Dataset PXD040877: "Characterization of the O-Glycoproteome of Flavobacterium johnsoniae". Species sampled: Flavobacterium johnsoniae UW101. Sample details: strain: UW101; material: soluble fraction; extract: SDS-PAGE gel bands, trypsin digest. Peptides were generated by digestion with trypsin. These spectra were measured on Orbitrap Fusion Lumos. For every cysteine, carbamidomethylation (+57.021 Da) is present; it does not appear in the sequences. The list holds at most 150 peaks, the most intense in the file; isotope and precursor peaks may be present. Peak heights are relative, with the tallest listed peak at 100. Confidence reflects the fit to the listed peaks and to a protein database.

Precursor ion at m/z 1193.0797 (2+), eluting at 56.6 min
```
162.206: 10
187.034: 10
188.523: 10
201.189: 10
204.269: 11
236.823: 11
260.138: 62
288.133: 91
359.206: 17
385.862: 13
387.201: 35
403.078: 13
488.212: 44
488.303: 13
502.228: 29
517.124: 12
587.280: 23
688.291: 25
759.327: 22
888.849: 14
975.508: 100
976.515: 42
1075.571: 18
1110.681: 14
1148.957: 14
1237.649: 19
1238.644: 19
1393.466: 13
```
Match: [+26.0157]-NFVDADAEFIYVPFNEVLEK
Confidence in the match: weak
Precursor neutral mass: 2384.145 Da
Peak assignments: 488.303 y4, 975.508 y8, 1237.649 y10, 288.133 b2, 387.201 b3, 502.228 b4, 688.291 b6, 759.327 b7, 260.138 a2, 359.206 a3, 488.212 int PFNE, 587.280 int PFNEV, 976.515 y8 isotope, 1238.644 y10 isotope